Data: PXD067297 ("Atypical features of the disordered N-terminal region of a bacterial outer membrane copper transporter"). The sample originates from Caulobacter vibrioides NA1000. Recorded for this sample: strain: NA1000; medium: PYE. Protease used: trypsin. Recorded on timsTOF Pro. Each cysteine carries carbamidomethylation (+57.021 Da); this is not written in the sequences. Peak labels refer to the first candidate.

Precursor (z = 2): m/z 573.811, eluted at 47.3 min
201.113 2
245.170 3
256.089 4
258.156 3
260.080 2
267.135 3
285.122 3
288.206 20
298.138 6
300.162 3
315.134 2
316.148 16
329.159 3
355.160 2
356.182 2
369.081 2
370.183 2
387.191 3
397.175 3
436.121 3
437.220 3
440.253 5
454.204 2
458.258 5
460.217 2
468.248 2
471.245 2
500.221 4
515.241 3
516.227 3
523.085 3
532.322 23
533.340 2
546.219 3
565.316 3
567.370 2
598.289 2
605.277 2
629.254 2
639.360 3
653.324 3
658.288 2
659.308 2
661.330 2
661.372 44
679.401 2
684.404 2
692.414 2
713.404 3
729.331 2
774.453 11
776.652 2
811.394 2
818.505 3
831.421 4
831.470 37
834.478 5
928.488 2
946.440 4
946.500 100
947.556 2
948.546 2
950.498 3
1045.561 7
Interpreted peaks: 288.206: y2 +LR, 532.322: y4 +ML, 661.372: y5 +E, 774.453: y6 +L, 831.470: y7 +G, 946.500: y8 +D, 1045.561: y9 +V, 316.148: b3 +TVD, 928.488: y8-H2O, 298.138: b3-H2O, 355.160: b4-H2O, 468.248: b5-H2O
Putative IDs:
  TVDGLEMLLR [almost certain]
Calculated monoisotopic mass: 1145.6114 Da; Share of listed intensity explained: 66%; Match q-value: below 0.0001; Source protein: Shikimate dehydrogenase (NADP(+)) (aroE, B8GWW0); Organism: Caulobacter vibrioides; Neutral mass: 1145.607 Da